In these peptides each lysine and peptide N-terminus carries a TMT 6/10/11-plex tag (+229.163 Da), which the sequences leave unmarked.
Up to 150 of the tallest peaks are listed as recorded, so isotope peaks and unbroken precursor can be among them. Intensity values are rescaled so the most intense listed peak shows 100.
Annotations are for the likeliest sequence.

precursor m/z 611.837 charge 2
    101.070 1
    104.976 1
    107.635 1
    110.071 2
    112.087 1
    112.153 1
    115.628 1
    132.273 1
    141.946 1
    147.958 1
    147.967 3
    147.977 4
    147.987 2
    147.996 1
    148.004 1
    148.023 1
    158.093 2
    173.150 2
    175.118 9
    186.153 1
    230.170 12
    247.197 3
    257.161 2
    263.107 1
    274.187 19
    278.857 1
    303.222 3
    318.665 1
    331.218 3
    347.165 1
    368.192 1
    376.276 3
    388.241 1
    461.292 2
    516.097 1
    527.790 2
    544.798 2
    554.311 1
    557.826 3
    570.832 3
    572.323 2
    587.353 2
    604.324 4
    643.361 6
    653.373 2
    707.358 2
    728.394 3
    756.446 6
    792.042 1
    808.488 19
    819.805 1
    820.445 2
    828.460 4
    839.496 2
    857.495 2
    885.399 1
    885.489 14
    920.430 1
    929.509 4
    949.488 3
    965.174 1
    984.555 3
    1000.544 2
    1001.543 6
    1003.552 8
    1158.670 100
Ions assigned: 175.118 is y1 | 274.187 is y2 | 587.353 is y5 | 331.218 is b1 | 388.241 is b2 | 707.358 is b5 | 820.445 is b6 | 949.488 is b7 | 158.093 is y1-NH3 | 257.161 is y2-NH3 | 828.460 is y8-CH4SO | 572.323 is b4-CH4SO | 643.361 is b5-CH4SO | 756.446 is b6-CH4SO | 885.489 is b7-CH4SO | 984.555 is b8-CH4SO | 303.222 is a1 | 461.292 is a3 | 112.087 is immonium R-NH3 | 230.170 is tag ion
Likeliest peptide: TGTM(ox)ALEVR
Assignment confidence: 99%
Modifications: oxidation on M4
Chemical formula: C48[13C]4H92N13[15N]O17S
Calculated mass: 1221.6590 Da
Bond coverage: 7 of 8
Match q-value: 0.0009
Residues whose order the peaks leave open: T3-M4

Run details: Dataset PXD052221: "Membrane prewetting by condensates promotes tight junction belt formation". In terms of species, the sample is from Canis lupus familiaris. Recorded for this sample: strain: MDCK-II. Digest: trypsin. Instrument of acquisition: Orbitrap Fusion Lumos.